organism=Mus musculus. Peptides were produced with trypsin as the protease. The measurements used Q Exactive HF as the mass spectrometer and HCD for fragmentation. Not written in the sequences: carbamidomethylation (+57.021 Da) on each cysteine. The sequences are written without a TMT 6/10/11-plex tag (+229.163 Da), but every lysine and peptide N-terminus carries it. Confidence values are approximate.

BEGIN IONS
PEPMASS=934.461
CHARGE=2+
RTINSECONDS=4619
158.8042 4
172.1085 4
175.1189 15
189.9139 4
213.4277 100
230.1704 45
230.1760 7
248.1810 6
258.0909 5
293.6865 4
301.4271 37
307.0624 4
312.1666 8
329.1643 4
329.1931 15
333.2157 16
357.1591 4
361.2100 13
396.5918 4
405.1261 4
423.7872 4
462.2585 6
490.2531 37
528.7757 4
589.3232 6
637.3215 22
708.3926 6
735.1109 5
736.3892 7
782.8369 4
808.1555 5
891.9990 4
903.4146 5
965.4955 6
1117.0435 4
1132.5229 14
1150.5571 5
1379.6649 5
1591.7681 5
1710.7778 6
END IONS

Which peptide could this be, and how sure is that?
MEFVGTAPCVMSPGR
Confidence: 99%

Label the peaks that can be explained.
{"y1": 175.1189, "cleaved tag": 230.1704, "y3-NH3": 312.1666, "y3": 329.1931, "a1": 333.2157, "PCV internal": 357.1591, "b1": 361.2100, "a2": 462.2585, "b2": 490.2531, "b3": 637.3215, "a4": 708.3926, "b4": 736.3892, "y8": 903.4146, "b7": 965.4955, "y11": 1132.5229}